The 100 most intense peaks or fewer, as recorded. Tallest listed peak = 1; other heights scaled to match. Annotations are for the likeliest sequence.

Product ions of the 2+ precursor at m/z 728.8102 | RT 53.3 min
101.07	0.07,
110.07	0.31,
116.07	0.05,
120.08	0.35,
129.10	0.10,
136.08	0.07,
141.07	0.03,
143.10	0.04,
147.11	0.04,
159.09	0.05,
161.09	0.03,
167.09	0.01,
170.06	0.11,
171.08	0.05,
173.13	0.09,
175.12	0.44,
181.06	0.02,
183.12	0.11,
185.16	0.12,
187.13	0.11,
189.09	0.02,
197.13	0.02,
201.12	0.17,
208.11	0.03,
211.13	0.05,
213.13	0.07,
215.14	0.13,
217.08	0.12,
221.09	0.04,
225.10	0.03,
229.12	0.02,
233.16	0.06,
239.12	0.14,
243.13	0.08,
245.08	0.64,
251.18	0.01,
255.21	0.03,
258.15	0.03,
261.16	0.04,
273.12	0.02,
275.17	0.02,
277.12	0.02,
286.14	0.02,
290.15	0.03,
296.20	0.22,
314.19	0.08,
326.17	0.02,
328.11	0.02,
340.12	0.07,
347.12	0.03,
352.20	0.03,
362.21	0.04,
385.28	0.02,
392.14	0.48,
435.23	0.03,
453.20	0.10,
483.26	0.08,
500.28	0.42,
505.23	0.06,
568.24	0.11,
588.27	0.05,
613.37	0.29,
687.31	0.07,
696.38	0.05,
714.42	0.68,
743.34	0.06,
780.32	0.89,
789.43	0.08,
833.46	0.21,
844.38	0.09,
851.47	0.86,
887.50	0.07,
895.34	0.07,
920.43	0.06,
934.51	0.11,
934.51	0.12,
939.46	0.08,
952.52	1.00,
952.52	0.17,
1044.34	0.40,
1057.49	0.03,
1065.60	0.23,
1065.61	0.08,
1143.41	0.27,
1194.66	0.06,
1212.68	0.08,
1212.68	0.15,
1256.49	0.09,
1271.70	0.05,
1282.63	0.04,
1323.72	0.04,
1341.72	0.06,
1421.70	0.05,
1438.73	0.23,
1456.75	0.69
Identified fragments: 136.08 is imm Y, 173.13 is a2, 175.12 is y1, 201.12 is b2, 273.12 is y2-NH3, 290.15 is y2, 296.20 is b3-H2O, 328.11 is int DPD, 568.24 is y4, 780.32 is y6, 895.34 is y7, 1044.34 is y8, 1143.41 is y9, 1256.49 is y10
Likeliest peptide: VTIVC(+45.99)DPDDYDR (firm)
Formula: C60H93N15O23S2
Calculated monoisotopic mass: 1455.6010 Da
Mass error: +3.3 ppm
Share of listed intensity explained: 22%
Bonds covered: 8 of 11
Precursor neutral mass: 1455.606 Da
Residues whose order the peaks leave open: V1-T2, P7-D8, D9-Y10

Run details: Sampled organism(s): Acipenser baerii. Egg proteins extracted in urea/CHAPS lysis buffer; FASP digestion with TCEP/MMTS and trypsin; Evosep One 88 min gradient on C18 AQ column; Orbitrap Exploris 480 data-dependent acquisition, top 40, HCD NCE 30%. Proteolytic enzyme: trypsin. Mass spectrometer used: Orbitrap Exploris 480.